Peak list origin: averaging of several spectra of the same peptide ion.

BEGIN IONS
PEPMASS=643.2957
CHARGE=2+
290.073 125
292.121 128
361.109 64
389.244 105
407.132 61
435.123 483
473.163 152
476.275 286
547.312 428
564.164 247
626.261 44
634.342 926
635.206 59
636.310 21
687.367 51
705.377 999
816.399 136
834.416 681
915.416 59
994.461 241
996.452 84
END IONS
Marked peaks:
m/z 389.24: y3
m/z 476.28: y4
m/z 547.31: y5
m/z 634.34: y6
m/z 705.38: y7
m/z 834.42: y8
m/z 292.12: b2
m/z 687.37: y7-H2O
m/z 816.40: y8-H2O
m/z 435.12: b3-NH3
m/z 564.16: b4-NH3
m/z 635.21: b5-NH3
m/z 290.07: internal C[Carbamidomethyl]E
m/z 361.11: internal C[Carbamidomethyl]EA
Possible identities:
#1 QYC[Carbamidomethyl]EASASLTR (99%)
Modifications: carbamidomethylation on C3 | Monoisotopic mass: 1284.5769 Da | Explained intensity: 88% | Order not shown by the fragments: Q1-Y2, L9-R11

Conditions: The sample material stems from Zea mays. Fragmentation by CID.